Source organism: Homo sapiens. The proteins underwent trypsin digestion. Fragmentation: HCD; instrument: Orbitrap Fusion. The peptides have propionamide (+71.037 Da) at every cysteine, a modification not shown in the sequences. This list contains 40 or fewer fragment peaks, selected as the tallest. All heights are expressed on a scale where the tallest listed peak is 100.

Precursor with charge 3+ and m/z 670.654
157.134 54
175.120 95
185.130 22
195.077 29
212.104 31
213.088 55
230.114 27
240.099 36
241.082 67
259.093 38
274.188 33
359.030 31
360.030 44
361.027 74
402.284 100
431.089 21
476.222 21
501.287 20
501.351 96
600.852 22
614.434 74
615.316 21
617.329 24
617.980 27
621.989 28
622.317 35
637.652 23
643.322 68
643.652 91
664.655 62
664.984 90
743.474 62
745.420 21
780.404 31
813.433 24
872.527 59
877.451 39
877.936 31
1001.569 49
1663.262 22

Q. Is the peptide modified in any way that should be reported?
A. Modified: yes (oxidation on M5 and oxidation on M6).

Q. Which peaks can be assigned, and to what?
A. 175.120: y1 | 274.188: y2 | 402.284: y3 | 501.351: y4 | 614.434: y5 | 743.474: y6 | 872.527: y7 | 1001.569: y8 | 501.287: y8++ | 600.852: y10++ | 240.099: b2-H2O | 241.082: b2-NH3 | 230.114: a2 | 664.655: p-H2O+++ | 664.984: p-NH3+++ | 259.093: EE internal | 476.222: M[Oxidation]AKE internal

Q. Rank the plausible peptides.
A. QEEEM[Oxidation]M[Oxidation]AKEEELVKVR - good

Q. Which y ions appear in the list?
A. y1, y2, y3, y4, y5, y6, y7, y8 and y10.